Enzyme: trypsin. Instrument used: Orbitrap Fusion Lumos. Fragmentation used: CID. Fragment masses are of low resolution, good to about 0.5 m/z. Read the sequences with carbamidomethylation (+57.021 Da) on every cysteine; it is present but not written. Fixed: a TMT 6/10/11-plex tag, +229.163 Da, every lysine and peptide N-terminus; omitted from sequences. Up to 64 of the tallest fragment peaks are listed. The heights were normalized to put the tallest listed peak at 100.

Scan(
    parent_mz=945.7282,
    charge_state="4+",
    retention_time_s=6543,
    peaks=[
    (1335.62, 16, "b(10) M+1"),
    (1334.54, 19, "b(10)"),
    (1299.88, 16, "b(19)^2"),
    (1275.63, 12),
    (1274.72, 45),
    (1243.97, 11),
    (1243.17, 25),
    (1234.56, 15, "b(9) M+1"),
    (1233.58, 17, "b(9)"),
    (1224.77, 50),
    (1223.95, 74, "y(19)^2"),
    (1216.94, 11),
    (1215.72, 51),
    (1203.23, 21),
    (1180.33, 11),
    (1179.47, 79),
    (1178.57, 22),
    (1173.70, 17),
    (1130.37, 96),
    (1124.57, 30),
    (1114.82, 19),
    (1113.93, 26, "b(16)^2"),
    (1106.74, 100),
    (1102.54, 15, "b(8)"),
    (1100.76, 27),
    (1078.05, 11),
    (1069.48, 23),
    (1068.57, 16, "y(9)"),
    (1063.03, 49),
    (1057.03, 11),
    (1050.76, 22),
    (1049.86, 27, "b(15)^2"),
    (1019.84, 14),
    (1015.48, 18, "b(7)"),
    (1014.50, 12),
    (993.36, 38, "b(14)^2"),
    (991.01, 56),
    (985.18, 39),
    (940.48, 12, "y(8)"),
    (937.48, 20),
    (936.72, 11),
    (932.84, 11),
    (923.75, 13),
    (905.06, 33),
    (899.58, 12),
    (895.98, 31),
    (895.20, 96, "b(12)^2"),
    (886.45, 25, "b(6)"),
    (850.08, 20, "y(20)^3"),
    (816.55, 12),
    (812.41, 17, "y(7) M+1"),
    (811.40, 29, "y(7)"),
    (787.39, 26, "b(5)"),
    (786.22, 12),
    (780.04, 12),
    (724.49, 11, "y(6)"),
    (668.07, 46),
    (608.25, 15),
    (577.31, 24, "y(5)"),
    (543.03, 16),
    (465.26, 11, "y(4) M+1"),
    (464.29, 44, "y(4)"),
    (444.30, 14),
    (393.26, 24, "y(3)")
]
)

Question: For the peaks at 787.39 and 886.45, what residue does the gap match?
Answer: For a gap of 99.06, the match is valine (V), with residue mass 99.07.

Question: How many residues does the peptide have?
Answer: 29 residues in total.

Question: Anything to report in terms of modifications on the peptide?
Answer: No, nothing to report.

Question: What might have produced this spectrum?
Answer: GDEQQVESMTPKPVLQEENNQESFIAFAR - confident

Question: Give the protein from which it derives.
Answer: Elongation factor-like GTPase 1 (EFL1, Q7Z2Z2), residues 482 to 510.

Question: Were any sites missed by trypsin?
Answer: None.

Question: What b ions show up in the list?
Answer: b5, b6, b7, b8, b9, b10, b12, b14, b15, b16 and b19.